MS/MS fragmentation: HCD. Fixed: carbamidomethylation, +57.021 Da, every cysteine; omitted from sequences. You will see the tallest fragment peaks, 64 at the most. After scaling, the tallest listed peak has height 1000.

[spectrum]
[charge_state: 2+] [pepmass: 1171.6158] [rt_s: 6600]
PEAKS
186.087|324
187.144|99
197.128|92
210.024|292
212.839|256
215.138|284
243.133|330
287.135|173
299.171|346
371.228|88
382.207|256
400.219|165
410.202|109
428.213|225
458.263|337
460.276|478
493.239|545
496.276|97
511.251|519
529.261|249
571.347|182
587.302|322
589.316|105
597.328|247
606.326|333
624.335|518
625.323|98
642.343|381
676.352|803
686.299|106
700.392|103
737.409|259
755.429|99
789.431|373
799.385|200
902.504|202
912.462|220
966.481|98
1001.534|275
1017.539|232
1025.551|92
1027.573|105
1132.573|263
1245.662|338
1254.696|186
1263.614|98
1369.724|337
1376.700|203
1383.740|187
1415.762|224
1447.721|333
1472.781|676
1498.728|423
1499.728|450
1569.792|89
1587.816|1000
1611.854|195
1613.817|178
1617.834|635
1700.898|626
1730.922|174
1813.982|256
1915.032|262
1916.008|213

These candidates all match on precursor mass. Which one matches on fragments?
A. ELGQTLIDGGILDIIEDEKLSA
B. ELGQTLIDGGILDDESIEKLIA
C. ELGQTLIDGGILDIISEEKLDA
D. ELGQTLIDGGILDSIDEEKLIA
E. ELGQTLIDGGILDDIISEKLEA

Pick E, ELGQTLIDGGILDDIISEKLEA.

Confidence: firm
Annotated peaks: 186.087 = internal GQ | 215.138 = a(2) | 243.133 = b(2) | 287.135 = internal GQT | 299.171 = internal LGQ | 371.228 = internal EKL | 400.219 = a(4) | 410.202 = b(4)-H2O | 428.213 = b(4) | 458.263 = internal ISEK | 460.276 = y(4) | 511.251 = b(5)-H2O | 529.261 = b(5) | 589.316 = y(5) | 624.335 = b(6)-H2O | 625.323 = b(6)-NH3 | 642.343 = b(6) | 676.352 = y(6) | 737.409 = b(7)-H2O | 755.429 = b(7) | 789.431 = y(7) | 902.504 = y(8) | 966.481 = b(10)-H2O | 1017.539 = y(9) | 1132.573 = y(10) | 1245.662 = y(11) | 1415.762 = y(13) | 1472.781 = y(14) | 1569.792 = y(15)-H2O | 1587.816 = y(15) | 1700.898 = y(16) | 1813.982 = y(17) | 1915.032 = y(18)